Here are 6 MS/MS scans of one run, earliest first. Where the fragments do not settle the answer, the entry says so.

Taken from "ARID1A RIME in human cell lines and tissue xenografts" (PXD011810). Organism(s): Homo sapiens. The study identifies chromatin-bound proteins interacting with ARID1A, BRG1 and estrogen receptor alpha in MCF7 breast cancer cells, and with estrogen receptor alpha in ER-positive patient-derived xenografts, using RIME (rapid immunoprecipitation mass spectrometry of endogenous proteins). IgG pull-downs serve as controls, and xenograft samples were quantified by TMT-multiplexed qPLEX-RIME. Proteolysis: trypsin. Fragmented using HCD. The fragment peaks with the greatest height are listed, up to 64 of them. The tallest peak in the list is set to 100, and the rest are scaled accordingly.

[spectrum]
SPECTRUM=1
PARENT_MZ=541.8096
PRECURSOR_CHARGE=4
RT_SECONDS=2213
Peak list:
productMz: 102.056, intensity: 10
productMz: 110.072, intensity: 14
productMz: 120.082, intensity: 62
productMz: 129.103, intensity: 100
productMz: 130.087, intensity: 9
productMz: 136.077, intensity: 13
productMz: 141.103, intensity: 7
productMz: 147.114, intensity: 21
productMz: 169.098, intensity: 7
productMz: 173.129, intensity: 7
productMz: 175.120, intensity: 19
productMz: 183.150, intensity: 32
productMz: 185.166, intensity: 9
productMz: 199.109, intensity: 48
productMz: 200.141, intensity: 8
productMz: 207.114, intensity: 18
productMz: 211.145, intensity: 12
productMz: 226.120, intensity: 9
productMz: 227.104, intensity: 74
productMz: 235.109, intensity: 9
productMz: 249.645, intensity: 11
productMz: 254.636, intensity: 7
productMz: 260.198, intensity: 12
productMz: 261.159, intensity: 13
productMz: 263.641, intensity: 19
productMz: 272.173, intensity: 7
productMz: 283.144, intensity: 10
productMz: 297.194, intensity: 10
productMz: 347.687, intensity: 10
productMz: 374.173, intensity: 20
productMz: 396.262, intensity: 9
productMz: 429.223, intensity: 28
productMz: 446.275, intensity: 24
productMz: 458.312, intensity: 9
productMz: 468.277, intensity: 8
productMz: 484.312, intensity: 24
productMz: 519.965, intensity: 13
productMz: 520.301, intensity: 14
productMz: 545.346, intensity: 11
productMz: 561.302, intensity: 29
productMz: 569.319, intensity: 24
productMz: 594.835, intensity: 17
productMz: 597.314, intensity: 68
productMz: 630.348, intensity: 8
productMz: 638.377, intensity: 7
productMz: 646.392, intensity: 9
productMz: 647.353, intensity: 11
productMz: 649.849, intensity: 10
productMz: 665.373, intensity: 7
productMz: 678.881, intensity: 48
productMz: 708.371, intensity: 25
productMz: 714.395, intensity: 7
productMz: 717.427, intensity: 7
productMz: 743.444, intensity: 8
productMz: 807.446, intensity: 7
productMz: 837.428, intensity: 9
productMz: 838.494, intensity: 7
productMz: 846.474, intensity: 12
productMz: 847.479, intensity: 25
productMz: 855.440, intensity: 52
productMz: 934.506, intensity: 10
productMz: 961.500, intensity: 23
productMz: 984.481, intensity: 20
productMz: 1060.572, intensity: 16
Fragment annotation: y1 +R at 175.120, y4 +GLI at 458.312, y5 +S at 545.346, y6 +T at 646.392, y7 +A at 717.427, y8 +E at 846.474, y9 +D at 961.500, y10 +V at 1060.572, y11++ +K at 594.835, y13++ +PA at 678.881, b5 at 429.223, b6++ +P at 263.641, b7 +A at 597.314, b8++ +P at 347.687, b9 +L at 807.446, b6-H2O++ at 254.636, a7 at 569.319, int(PAK) at 297.194, int(PAKV) at 396.262, immonium E at 102.056, y8 isotope at 847.479
Putative IDs:
#1 ARGGSPAPLPAKVDEATSGLIR picked at isotope +1 | 99%
Explained intensity: 32%; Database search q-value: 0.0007; Neutral mass: 2163.209 Da (M+1 peak); Stretches of unproven order: A1-S5, P10-A11, G19-I21

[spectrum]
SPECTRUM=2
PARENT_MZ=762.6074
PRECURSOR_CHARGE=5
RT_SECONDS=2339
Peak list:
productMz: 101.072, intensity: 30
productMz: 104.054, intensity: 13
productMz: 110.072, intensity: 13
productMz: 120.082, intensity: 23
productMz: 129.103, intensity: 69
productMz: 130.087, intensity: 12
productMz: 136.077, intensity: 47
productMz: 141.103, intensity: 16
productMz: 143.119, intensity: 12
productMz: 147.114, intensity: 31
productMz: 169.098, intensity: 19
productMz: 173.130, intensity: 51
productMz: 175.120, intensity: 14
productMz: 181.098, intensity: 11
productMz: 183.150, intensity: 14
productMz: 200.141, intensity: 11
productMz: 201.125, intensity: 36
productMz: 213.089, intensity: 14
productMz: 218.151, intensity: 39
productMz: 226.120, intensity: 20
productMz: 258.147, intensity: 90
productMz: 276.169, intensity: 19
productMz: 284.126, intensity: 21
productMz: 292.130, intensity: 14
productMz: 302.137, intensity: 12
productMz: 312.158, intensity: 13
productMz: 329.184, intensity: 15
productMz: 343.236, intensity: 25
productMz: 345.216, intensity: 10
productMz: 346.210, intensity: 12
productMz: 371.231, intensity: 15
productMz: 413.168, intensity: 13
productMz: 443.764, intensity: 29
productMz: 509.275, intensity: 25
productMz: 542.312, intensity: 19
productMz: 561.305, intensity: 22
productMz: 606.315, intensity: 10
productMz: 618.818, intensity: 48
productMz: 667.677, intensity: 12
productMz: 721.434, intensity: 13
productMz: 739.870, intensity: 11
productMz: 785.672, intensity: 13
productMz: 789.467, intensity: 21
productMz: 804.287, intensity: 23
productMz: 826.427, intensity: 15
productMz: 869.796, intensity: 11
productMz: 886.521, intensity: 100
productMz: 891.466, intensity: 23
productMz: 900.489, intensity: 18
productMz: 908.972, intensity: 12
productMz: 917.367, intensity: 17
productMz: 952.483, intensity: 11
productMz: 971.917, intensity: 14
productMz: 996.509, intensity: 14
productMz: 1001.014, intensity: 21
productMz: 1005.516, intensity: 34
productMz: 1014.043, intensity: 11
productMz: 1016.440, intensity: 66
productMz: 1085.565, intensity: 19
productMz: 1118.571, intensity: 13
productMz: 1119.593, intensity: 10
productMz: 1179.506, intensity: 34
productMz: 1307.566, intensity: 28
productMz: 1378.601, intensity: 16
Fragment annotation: y1 +K at 147.114, y3 +PT at 345.216, y7 at 789.467, y8 +P at 886.521, y8++ at 443.764, y21++ at 1014.043, b2 +SL at 201.125, b3 +G at 258.147, b4 +L at 371.231, y1-H2O at 129.103, y1-NH3 at 130.087, y21-NH3++ at 1005.516, a2 at 173.130, a4 at 343.236, int(APG) at 226.120, int(PPPHL) at 542.312, immonium Q at 101.072, immonium H at 110.072
Putative IDs:
#1 SLGLPIAASSEGHRLPGHGPLSSSAPGASTQPPPHLPTK picked at isotope +2 | 60%
#2 other | 40%
Neutral mass: 3808.001 Da (M+2 peak)

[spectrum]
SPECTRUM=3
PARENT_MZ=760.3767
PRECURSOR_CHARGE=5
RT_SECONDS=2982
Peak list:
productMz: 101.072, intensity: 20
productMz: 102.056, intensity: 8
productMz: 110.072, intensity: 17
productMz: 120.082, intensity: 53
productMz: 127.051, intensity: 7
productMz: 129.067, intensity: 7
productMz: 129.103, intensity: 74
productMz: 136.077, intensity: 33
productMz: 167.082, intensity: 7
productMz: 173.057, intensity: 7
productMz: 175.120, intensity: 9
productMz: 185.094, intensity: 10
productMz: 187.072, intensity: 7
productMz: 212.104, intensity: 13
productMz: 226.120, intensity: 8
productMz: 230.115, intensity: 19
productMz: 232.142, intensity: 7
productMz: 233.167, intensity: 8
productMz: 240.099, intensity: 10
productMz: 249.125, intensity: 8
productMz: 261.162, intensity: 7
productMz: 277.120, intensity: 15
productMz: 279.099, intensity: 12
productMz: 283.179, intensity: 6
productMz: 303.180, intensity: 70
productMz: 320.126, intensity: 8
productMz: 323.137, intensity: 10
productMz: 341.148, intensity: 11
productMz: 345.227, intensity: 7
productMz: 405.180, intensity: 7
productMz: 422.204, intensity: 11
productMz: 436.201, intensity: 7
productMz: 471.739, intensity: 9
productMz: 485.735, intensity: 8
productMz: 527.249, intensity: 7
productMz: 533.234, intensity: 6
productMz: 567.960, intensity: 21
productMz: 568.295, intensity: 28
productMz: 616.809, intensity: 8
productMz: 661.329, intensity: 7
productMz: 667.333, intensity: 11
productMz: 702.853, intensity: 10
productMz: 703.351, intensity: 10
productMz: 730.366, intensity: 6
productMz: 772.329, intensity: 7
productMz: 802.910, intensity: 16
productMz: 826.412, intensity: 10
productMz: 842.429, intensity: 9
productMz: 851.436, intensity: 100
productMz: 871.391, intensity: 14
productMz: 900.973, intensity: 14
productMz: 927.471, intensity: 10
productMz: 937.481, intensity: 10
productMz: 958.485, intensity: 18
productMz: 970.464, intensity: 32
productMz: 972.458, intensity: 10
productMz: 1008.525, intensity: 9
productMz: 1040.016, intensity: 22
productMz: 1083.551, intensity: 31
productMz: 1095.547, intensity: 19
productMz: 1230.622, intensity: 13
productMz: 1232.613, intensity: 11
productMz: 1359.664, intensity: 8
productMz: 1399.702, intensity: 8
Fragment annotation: y1 +R at 175.120, y2 +Q at 303.180, y4 +DD at 533.234, y5 +K at 661.329, y7 +YL at 937.481, y8 +A at 1008.525, y9 +S at 1095.547, y10 +H at 1232.613, y10++ at 616.809, y11++ +T at 667.333, y12++ +A at 702.853, y14++ +SL at 802.910, y15++ +P at 851.436, y15+++ at 567.960, y16++ +V at 900.973, y17++ +D at 958.485, y18++ +Y at 1040.016, b2 +GD at 173.057, b7 at 772.329, b8 +V at 871.391, b8++ at 436.201, b9 +V at 970.464, b9++ at 485.735, b10 +I at 1083.551, b11 +F at 1230.622, b12 +E at 1359.664, y15-H2O++ at 842.429, int(PS-H2O) at 167.082, int(PS) at 185.094, int(GE) at 187.072, int(QT-H2O) at 212.104, int(QT) at 230.115, int(IF-CO) at 233.167, int(FE-CO) at 249.125, int(IF) at 261.162, int(FE) at 277.120, int(YD) at 279.099, int(FEQ) at 405.180, immonium Q at 101.072, immonium E at 102.056, immonium H at 110.072, immonium F at 120.082, immonium Y at 136.077, y15+++ isotope at 568.295, y12++ isotope at 703.351
Putative IDs:
#1 GDGEEQRVVIFEQTQYDVPSLATHSAYLKDDQR picked at isotope +3 | 90%
Explained intensity: 77%; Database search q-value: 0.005; Neutral mass: 3796.847 Da (M+3 peak); Stretches of unproven order: G1-D2, G3-R7, Q13-Q15, S20-L21, Y27-L28

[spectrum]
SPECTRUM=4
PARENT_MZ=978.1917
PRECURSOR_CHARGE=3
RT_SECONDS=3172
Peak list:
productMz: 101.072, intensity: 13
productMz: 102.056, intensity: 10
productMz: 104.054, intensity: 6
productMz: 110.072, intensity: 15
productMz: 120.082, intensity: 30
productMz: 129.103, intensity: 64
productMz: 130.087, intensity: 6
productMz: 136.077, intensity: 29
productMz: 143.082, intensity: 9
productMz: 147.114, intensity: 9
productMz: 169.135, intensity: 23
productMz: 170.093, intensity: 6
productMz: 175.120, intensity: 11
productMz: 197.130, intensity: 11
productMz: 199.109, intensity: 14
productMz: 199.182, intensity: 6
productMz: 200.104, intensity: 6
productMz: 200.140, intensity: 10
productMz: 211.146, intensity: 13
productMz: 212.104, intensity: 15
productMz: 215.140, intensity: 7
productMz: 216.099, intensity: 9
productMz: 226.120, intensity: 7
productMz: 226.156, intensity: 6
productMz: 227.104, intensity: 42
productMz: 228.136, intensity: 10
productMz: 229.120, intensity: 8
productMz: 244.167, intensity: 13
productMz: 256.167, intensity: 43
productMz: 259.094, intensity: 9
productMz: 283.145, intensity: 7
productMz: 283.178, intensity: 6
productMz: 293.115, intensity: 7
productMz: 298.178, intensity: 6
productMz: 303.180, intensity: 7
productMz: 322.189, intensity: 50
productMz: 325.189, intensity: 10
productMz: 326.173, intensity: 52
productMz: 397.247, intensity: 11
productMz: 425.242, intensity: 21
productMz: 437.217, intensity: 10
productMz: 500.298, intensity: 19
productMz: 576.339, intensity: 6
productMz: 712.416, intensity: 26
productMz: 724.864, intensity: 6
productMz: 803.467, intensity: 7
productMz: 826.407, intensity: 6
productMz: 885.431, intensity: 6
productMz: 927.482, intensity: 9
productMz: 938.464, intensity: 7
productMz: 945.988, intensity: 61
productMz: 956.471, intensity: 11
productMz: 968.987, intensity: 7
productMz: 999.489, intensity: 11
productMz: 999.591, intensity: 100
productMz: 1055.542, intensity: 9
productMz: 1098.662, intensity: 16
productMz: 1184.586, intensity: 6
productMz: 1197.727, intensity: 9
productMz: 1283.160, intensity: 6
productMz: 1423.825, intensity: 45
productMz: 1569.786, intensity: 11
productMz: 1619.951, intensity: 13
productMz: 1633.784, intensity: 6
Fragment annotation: y1 +K at 147.114, y5 at 576.339, y7 +QV at 803.467, y9 +PV at 999.591, y9++ at 500.298, y10 +V at 1098.662, y11 +V at 1197.727, y13 +PE at 1423.825, y13++ at 712.416, y15 +PV at 1619.951, b2 +AA at 143.082, b3 +L at 256.167, b9 at 885.431, b10 +A at 956.471, b11 +V at 1055.542, b12 +E at 1184.586, y1-H2O at 129.103, y1-NH3 at 130.087, b10-H2O at 938.464, int(PVQ) at 325.189, int(EPV) at 326.173, int(VPEV) at 425.242, immonium Q at 101.072, immonium E at 102.056
Putative IDs:
#1 AALLGNEDTAVEEPVPEVVPVQVETAKK | 99%
Explained intensity: 49%; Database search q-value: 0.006; Neutral mass: 2931.553 Da; Stretches of unproven order: L4-T9, P14-V15, P16-E17, P20-V21, Q22-V23, E24-K27

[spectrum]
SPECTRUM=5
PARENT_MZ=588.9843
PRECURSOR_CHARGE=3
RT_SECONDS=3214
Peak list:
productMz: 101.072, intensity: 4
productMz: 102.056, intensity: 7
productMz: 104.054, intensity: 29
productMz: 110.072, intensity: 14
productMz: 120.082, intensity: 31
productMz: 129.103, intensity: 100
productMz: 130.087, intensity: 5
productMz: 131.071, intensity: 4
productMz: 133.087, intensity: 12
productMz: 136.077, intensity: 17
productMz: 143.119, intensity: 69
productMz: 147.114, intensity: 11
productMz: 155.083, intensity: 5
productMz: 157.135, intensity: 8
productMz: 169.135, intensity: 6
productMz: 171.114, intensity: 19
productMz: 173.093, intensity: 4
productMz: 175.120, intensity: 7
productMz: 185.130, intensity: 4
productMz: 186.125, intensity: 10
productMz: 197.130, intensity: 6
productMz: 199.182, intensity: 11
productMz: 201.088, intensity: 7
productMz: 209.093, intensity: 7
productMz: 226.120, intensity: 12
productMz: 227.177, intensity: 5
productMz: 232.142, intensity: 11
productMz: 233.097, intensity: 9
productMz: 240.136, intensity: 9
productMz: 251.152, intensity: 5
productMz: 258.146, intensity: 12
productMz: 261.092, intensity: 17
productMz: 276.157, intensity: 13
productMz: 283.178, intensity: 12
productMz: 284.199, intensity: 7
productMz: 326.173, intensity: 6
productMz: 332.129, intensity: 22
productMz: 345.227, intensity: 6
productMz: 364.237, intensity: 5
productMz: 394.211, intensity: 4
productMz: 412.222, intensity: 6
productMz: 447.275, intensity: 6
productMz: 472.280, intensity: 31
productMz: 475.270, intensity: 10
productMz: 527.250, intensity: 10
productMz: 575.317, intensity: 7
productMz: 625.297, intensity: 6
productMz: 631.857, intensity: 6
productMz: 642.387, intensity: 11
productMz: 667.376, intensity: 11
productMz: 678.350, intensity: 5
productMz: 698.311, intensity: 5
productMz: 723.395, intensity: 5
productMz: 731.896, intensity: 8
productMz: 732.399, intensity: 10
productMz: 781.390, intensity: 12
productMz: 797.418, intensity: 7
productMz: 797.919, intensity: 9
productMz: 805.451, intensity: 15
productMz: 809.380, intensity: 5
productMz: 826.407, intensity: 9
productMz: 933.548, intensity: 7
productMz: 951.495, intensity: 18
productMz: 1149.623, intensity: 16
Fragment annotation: y1 +K at 147.114, y2 +E at 276.157, y4 +PV at 472.280, y6 +GL at 642.387, y7 +Y at 805.451, y8 +K at 933.548, y10 +SE at 1149.623, y10++ at 575.317, y11++ +I at 631.857, y12++ +A at 667.376, y13++ +E at 731.896, y14++ +M at 797.418, b2 +GL at 171.114, y1-H2O at 129.103, y1-NH3 at 130.087, y2-H2O at 258.146, a2 at 143.119, int(PVE) at 326.173, int(MEA) at 332.129, immonium E at 102.056, immonium M at 104.054, immonium Y at 136.077, y13++ isotope at 732.399, y14++ isotope at 797.919
Putative IDs:
#1 GLMEAISEKYGLPVEK picked at isotope +1 | 99%
Explained intensity: 57%; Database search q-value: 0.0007; Neutral mass: 1763.931 Da (M+1 peak); Stretches of unproven order: G1-L2, S7-E8, G11-L12, P13-V14

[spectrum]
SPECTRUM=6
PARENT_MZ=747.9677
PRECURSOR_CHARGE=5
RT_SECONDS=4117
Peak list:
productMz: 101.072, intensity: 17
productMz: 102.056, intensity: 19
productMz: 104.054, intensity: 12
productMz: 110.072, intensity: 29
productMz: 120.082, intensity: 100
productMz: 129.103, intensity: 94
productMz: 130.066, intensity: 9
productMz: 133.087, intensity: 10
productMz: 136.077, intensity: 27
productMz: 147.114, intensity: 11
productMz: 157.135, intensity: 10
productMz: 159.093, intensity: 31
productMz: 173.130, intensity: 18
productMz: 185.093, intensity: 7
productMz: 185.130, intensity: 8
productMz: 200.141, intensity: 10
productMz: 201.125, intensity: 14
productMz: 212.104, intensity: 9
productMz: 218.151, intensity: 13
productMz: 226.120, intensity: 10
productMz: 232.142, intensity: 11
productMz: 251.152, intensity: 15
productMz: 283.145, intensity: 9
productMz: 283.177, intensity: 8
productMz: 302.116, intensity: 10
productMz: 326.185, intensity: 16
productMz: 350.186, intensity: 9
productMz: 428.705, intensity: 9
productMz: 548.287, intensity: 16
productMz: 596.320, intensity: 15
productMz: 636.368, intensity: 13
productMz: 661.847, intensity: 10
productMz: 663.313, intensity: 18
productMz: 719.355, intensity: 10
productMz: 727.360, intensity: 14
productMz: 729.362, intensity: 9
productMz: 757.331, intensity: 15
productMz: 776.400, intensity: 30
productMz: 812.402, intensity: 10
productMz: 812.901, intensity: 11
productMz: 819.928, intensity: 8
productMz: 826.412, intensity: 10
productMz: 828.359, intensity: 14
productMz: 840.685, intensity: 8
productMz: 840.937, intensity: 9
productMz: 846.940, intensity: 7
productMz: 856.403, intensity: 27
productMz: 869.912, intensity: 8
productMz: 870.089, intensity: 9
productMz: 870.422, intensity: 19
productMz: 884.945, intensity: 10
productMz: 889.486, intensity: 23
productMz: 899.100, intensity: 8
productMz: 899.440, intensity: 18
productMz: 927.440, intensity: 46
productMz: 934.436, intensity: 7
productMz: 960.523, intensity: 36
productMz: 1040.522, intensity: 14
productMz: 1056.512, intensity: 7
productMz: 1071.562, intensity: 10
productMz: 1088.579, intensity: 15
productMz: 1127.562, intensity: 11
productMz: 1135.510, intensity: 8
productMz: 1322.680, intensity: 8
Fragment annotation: y1 +K at 147.114, y4 +HTY at 548.287, y5 +D at 663.313, y6 +L at 776.400, y7 +I at 889.486, y8 +A at 960.523, y9 +Q at 1088.579, y11 +SF at 1322.680, y11++ at 661.847, y12++ +D at 719.355, y13++ +W at 812.402, y14++ +D at 869.912, y15++ +E at 934.436, y19++ at 1135.510, y22+++ +PLK at 870.089, y23+++ +S at 899.100, b5 at 596.320, b6 +M at 727.360, b7 +E at 856.403, b7++ at 428.705, b8 +A at 927.440, b9 +I at 1040.522, b10 +S at 1127.562, b16++ at 884.945, b19++ +VED at 1056.512, y1-H2O at 129.103, y9-NH3 at 1071.562, a8 at 899.440, int(AI-CO) at 157.135, int(IS-CO) at 173.130, int(SP) at 185.093, int(AI) at 185.130, int(IS) at 201.125, int(DW) at 302.116, int(PRENME) at 757.331, immonium Q at 101.072, immonium E at 102.056, immonium M at 104.054, immonium H at 110.072, immonium F at 120.082, immonium Y at 136.077, immonium W at 159.093, y13++ isotope at 812.901, y22+++ isotope at 870.422
Putative IDs:
#1 VPRENMEAISPLKN[Deamidated]GMVEDWDSFQAILDHTYK picked at isotope +1 | 90%
Explained intensity: 80%; Neutral mass: 3734.802 Da (M+1 peak); Stretches of unproven order: V1-N5, P11-K13, N14-M16, S22-F23, H29-Y31